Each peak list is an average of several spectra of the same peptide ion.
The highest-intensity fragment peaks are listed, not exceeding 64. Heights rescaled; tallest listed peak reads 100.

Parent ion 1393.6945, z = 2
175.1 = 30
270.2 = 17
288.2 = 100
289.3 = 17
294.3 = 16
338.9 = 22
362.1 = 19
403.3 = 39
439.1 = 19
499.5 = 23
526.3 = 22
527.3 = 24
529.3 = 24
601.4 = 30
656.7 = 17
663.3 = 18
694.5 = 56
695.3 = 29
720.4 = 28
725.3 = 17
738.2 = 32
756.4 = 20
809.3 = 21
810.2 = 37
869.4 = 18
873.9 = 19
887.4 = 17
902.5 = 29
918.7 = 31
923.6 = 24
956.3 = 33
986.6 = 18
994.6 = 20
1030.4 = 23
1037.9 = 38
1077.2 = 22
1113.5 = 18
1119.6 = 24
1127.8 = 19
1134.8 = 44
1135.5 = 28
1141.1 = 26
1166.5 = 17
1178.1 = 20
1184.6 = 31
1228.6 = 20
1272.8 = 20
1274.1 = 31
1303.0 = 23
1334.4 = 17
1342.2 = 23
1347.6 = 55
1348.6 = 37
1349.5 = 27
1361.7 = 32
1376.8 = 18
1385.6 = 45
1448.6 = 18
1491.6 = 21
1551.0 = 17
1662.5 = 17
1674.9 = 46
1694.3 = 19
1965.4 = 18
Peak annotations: 175.1 (y1 +R); 288.2 (y2 +I); 403.3 (y3 +D); 694.5 (y5 +KY); 809.3 (y6 +D); 1184.6 (y9 +FDL); 1347.6 (y10 +Y); 1113.5 (b9); 270.2 (y2-H2O); 1134.8 (y18-H2O²⁺); 725.3 (b6-NH3); 601.4 (a5); 1385.6 (precursor-NH3²⁺); 695.3 (y5 M+1); 1348.6 (y10 M+1)
Leading candidate: LQMQQLQQN(+0.98)NIVYFDLDKYDIR
Posterior probability: 75%
Other possibilities: LQMQQLQQNN(+0.98)IVYFDLDKYDIR, probability 15%
Protein match: Peptidoglycan-associated lipoprotein (pal, P0A912)

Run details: Taxon: Escherichia coli. MS2 fragmentation method: HCD. Fragments were measured at unit resolution, so match them within 0.5 m/z.